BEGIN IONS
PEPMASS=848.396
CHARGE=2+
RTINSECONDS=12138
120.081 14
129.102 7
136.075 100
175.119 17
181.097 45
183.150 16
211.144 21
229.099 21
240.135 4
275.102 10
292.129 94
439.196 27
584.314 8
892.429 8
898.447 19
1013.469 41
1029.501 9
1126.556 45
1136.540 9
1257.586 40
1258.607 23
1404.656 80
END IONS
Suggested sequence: YQFMLDNAEYFVR
Estimated confidence: 0.99
Alternatives: -
PTMs: none
Formula: C79H110N18O22S
Monoisotopic mass: 1694.7763 Da
Share of listed intensity explained: 75%
Bond coverage: 7 of 12
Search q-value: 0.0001
From protein: Esterified fatty acid cis/trans isomerase (cti, Q88KB4)
Protein positions: 343-355
Observed mass: 1694.777 Da
Annotation:
120.081	imm. F
136.075	imm. Y
175.119	y1
275.102	b2-NH3
292.129	b2
439.196	b3
584.314	y4
898.447	y7
1013.469	y8
1126.556	y9
1257.586	y10
1404.656	y11

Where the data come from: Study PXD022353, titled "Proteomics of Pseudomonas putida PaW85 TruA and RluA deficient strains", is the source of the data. Source species: Pseudomonas putida KT2440. Sample details: strain: PaW85 (KT2440 isogenic); material: whole cells; genotype: truA deletion; medium: M9 glucose + casamino acids; time: mid-log phase. For digestion, trypsin was used. The instrument was LTQ Orbitrap XL.